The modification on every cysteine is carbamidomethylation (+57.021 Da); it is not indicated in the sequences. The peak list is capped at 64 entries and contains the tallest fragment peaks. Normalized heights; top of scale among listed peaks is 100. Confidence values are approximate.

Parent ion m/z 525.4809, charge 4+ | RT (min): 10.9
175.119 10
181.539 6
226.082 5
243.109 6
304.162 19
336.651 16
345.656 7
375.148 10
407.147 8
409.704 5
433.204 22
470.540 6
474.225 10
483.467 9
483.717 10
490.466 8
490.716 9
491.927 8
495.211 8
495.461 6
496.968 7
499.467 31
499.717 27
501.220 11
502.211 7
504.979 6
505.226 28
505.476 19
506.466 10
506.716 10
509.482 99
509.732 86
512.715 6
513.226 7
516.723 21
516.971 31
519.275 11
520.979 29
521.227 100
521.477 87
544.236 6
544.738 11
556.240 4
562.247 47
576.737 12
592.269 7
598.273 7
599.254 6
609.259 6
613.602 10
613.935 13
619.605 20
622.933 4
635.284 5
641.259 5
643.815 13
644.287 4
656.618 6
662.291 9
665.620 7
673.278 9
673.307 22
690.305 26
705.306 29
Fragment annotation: 175.119 = y1 | 226.082 = b2-NH3 | 243.109 = b2 | 304.162 = y2 | 336.651 = y5-H2O 2+ | 345.656 = y5 2+ | 407.147 = b6 2+ | 409.704 = y6 2+ | 433.204 = y3 | 470.540 = b11 3+ | 474.225 = y7 2+ | 496.968 = y15 4+ | 509.482 = precursor-CH4SO 4+ | 509.732 = precursor-CH4SO 4+ 13C | 513.226 = b12 3+ | 520.979 = precursor-H2O 4+ | 521.227 = precursor-NH3 4+ | 521.477 = precursor-NH3 4+ 13C | 544.236 = y4-H2O | 556.240 = b13 3+ | 562.247 = y4 | 576.737 = b9 2+ | 599.254 = b14 3+ | 619.605 = y14 3+ | 641.259 = b10 2+ | 643.815 = y10 2+ | 662.291 = y15 3+ | 673.278 = y5-NH3 | 690.305 = y5 | 705.306 = b11 2+
Hits: {"NQEQM(+15.99)KPLEEKQEEER and a calcium ion in place of two protons (+37.947 Da), position not fixed by the fragments": "90%"}
From protein: 26S proteasome regulatory subunit 4 (PSMC1, P62191); Residues: 81-96; Observed mass: 2097.894 Da

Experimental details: The material is from Homo sapiens. Proteolytic enzyme: trypsin. Instrument for these spectra: Orbitrap Eclipse.